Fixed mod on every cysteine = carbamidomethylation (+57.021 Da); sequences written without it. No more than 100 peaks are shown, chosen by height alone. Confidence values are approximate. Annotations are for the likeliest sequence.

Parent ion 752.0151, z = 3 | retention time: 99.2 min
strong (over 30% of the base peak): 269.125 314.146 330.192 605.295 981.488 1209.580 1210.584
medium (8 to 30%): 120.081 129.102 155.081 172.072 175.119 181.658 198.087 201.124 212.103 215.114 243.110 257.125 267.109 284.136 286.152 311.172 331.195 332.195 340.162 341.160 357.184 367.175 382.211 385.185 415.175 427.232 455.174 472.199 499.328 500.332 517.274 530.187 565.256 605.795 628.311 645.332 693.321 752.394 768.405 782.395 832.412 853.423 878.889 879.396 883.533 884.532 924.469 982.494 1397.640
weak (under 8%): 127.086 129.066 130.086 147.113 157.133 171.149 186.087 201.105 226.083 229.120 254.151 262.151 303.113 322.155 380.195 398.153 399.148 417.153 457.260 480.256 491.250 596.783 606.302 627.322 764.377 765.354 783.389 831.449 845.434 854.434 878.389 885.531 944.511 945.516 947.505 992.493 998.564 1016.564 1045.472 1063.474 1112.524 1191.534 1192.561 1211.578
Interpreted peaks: y1 +K at 147.11, y4 +GGA at 332.20, y6 +GQ at 517.27, y7 +Q at 645.33, y8 +H at 782.40, y9 +A at 853.42, y10 +A at 924.47, y11 +G at 981.49, y11^2 at 491.25, y12 +M at 1112.52, y13 +P at 1209.58, y13^2 at 605.30, y15 +GM at 1397.64, y20^2 at 878.89, y25^2 at 1063.47, b2 +AG at 129.07, b3 +G at 186.09, b4 +G at 243.11, b5 +A at 314.15, b6 +A at 385.19, b14 at 1045.47, y1-18 at 129.10, y1-17 at 130.09, y2-17 at 201.12, y7-17 at 628.31, y8-17 at 765.35, y13-17 at 1192.56, y13-17^2 at 596.78, b6-18 at 367.18, b7-18 at 480.26, a4 at 215.11, a5 at 286.15, GGG internal at 172.07, GGAA internal at 257.13, GGGM internal at 303.11, PMGAAH internal at 565.26, y13^2+i at 605.80, y13^2+2i at 606.30, y20^2+i at 879.40, y11+i at 982.49, y13+i at 1210.58, y13+2i at 1211.58
Proposed peptide: AGGGAALGGGGMGMPMGAAHQGQGGAK (near certain, 99%)
Modifications: none; Molecular formula: C90H148N32O30S3; Calculated mass: 2253.0201 Da; Mass error: +1.5 ppm; Cleavages seen: 17 of 26; Protein's organism: Mycobacterium tuberculosis

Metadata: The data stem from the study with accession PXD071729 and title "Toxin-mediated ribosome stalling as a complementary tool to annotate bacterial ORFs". The sample material stems from Mycobacterium tuberculosis H37Rv. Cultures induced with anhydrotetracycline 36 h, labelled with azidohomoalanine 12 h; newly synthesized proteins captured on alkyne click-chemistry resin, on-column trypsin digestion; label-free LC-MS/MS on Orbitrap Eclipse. For digestion, trypsin was used. Instrument of acquisition: Orbitrap Eclipse.